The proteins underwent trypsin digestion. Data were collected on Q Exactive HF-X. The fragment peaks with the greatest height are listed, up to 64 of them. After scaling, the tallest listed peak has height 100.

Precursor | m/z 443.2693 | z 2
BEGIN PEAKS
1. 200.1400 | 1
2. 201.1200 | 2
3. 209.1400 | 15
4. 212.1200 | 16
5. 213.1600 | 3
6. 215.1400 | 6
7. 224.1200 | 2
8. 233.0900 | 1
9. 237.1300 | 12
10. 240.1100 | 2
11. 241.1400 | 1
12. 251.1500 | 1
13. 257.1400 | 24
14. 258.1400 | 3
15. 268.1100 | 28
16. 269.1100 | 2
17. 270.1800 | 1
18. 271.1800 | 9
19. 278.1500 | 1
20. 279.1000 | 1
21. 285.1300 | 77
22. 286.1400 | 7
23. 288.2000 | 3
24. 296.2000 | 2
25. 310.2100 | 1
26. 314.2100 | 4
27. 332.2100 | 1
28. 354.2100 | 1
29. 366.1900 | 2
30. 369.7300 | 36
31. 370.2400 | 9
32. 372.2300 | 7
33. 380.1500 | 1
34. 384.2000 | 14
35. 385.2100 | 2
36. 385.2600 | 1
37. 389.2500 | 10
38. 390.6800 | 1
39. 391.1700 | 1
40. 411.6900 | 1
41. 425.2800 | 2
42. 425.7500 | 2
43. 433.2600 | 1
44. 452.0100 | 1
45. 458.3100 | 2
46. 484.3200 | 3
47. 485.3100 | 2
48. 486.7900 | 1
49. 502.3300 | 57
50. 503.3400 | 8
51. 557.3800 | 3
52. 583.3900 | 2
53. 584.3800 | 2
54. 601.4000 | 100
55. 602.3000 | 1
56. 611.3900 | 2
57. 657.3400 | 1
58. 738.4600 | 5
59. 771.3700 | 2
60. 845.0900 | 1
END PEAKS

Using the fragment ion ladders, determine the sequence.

For the precursor at m/z 443.2693 in charge state 2+, the neutral mass is 884.524 Da.

The y series goes from the C-terminus, and its starting value is water plus a proton (19.018):
y2 288.2000: +269.1822 = possibly L/I + R
y3 389.2500: +101.0500 = T
y4 502.3300: +113.0800 = L/I
y5 601.4000: +99.0700 = V
y6 738.4600: +137.0600 = H
From the final y ion to the full peptide (MH+): 147.07 = F

b series, read from the N-terminus, starting from a proton (1.007):
b2 285.1300: +284.1227 = possibly F + H
b3 384.2000: +99.0700 = V

Partial sequence: FHVLT{269.1822}. Each L may be isoleucine.

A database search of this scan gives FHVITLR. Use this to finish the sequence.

LR accounts for the 269.1822 gap (calc. 269.185).
The peptide's calculated mass is 884.523 Da.

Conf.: confident
What each peak is:
int. VI: 213.1600
a2: 257.1400
y2-NH3: 271.1800
b2: 285.1300
y2: 288.2000
b3-H2O: 366.1900
y6 2+: 369.7300
y3-NH3: 372.2300
b3: 384.2000
y3: 389.2500
y4-H2O: 484.3200
y4-NH3: 485.3100
y4: 502.3300
y5-H2O: 583.3900
y5-NH3: 584.3800
y5: 601.4000
y6: 738.4600